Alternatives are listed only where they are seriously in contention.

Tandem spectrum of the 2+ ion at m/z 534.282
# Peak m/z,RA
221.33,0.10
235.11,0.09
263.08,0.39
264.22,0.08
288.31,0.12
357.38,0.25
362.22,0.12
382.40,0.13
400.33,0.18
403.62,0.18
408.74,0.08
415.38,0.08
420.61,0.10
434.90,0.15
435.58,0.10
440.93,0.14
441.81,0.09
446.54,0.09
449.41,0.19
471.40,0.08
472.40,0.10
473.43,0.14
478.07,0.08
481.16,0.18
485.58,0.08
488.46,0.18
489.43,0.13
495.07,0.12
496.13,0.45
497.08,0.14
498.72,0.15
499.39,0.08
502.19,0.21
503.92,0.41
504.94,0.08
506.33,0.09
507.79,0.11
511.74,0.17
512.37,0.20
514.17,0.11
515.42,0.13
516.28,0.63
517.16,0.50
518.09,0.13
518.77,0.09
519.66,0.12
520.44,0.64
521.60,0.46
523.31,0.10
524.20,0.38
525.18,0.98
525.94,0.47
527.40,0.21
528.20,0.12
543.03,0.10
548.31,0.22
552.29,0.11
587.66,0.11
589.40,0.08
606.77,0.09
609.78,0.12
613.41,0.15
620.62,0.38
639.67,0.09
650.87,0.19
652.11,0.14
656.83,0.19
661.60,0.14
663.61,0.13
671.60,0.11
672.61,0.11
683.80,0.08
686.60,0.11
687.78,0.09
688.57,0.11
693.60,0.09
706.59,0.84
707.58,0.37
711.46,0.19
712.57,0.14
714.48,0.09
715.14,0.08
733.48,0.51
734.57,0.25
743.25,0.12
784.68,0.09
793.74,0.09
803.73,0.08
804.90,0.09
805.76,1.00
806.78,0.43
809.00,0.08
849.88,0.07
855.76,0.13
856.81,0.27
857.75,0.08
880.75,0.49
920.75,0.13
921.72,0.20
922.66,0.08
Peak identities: 357.38 (y3); 520.44 (y4); 706.59 (y5); 805.76 (y6); 920.75 (y7); 263.08 (b2); 362.22 (b3); 548.31 (b4); 711.46 (b5); 235.11 (a2); 525.18 (precursor-H2O 2+); 707.58 (y5 isotope); 806.78 (y6 isotope)
Call: FDVWYPIK, probability 99%
Modifications: none
Molecular formula: C55H74N10O12
Calculated monoisotopic mass: 1066.5488 Da
Matched intensity: 29%
Bonds covered: 5 of 7
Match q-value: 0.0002
Protein: Alpha-1,4 glucan phosphorylase (PHS1, D8SZZ5)
Residues: 184-191
Protein's organism: Selaginella moellendorffii
Measured neutral mass: 1066.549 Da
Stretches of unproven order: P6-K8

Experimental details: Source organism: Selaginella moellendorffii. Sample conditions: run type: fraction series; material: green tissue; extract: native protein extract, size exclusion chromatography; fraction: SEC fraction 04. Peptides were produced with trypsin as the protease. Acquired on Orbitrap Fusion Lumos. MS2 resolution: low (0.5 m/z tolerance).